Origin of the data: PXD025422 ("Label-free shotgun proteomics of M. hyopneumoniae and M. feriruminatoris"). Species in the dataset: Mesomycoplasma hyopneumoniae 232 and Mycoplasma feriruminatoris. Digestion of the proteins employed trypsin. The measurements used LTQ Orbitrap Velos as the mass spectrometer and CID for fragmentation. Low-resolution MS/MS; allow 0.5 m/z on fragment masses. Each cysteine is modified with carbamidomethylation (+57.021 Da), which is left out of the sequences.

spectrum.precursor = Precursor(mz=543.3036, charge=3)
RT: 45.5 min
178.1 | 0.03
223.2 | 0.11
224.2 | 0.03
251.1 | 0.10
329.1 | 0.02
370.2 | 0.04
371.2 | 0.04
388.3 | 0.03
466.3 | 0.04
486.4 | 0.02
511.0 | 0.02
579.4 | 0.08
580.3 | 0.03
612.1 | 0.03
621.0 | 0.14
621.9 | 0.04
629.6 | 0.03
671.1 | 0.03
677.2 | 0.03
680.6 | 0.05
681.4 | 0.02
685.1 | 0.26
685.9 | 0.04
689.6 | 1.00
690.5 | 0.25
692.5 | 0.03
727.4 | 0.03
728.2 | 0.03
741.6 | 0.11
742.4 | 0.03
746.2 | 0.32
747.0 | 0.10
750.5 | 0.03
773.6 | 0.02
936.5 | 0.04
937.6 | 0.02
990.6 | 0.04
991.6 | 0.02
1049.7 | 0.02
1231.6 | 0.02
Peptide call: HISQILYNRDQIK [confident]
Theoretical neutral mass: 1626.8842 Da; Error: +2.9 ppm; Intensity explained: 71%; Backbone bonds with an ion: 9 of 12; Taxon: Mesomycoplasma hyopneumoniae; Precursor neutral mass: 1626.889 Da
Ion assignments: 388.3 is y3, 773.6 is y6, 936.5 is y7, 1049.7 is y8, 689.6 is y11^2, 746.2 is y12^2, 251.1 is b2, 466.3 is b4, 579.4 is b5, 692.5 is b6, 621.0 is b10^2, 685.1 is b11^2, 741.6 is b12^2, 371.2 is y3-NH3, 223.2 is a2, 580.3 is b5 iso1, 937.6 is y7 iso1